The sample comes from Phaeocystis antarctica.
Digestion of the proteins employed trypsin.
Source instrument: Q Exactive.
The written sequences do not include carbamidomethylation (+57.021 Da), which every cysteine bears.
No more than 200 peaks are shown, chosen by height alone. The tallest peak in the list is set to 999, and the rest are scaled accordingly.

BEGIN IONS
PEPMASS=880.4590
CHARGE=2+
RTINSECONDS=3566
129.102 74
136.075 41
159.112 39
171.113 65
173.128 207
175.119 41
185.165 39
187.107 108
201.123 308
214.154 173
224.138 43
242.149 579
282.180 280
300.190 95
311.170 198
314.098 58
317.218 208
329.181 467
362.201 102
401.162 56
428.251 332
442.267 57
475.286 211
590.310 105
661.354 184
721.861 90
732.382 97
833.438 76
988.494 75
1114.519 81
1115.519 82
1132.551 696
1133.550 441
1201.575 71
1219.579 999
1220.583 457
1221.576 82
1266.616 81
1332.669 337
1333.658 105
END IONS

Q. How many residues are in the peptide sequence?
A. Length: 17 residues.

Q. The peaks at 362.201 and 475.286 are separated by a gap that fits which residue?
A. A difference of 113.085 is observed; it matches leucine or isoleucine (L/I), residue mass 113.084.

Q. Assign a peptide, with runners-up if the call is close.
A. VSIQISPSDTAADLNTK
Posterior probability: 99%
Also possible: none found

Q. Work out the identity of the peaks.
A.
mz,ion
1219.579,y12
1132.551,y11
242.149,internal-IQ
329.181,internal-SIQ
1220.583,y12+i
1133.550,y11+i
1332.669,y13
428.251,b4
201.123,internal-SI
282.180,b3-H2O
475.286,y4
173.128,internal-SI-CO
311.170,internal-SIQ-H2O
661.354,y6
214.154,internal-IQ-CO
187.107,b2
590.310,y5
362.201,y3
732.382,y7
300.190,b3
721.861,y14-H2O²⁺
1115.519,y11-NH3
1221.576,y12+2i
1114.519,y11-H2O
833.438,y8
129.102,y1-H2O
1201.575,y12-H2O
442.267,internal-SIQI
159.112,a2